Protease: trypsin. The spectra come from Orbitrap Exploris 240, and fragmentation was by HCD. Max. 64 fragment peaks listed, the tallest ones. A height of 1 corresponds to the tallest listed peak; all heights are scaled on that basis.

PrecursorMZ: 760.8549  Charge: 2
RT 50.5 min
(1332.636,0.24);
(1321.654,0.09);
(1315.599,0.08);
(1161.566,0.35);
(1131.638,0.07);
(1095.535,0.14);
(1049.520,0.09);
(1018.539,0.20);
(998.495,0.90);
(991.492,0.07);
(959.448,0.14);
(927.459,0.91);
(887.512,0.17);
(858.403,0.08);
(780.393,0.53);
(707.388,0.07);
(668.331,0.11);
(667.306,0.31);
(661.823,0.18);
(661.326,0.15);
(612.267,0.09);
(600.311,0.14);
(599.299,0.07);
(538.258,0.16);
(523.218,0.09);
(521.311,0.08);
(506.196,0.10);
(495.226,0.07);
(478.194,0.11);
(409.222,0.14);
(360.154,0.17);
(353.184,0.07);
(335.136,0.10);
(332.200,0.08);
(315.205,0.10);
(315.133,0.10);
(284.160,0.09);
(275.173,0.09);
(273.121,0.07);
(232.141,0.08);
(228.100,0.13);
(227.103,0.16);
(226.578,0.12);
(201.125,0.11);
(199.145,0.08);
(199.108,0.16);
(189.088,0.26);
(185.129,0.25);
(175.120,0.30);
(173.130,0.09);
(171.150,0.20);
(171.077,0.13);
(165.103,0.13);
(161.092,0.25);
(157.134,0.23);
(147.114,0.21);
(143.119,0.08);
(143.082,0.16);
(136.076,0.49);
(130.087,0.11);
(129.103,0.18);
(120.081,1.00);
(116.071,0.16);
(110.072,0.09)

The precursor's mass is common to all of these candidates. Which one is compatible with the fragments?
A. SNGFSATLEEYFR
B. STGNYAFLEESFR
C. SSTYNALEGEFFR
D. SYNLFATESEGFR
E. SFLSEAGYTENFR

Option B: STGNYAFLEESFR. Matching the b and y ions to the spectrum gives 1 for A, 12 for B, 1 for C, 1 for D and 1 for E.

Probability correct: 0.99
What each peak is: 120.081 -> Imm-F, 136.076 -> Imm-Y, 161.092 -> a2, 171.077 -> b2-H2O, 175.120 -> y1, 189.088 -> b2, 228.100 -> b3-H2O, 273.121 -> int TGN, 332.200 -> int AFL, 335.136 -> int GNY, 360.154 -> b4, 409.222 -> y3, 495.226 -> a5, 506.196 -> b5-NH3, 523.218 -> b5, 538.258 -> y4, 667.306 -> y5, 780.393 -> y6, 927.459 -> y7, 998.495 -> y8, 1161.566 -> y9, 1315.599 -> y11-NH3, 1332.636 -> y11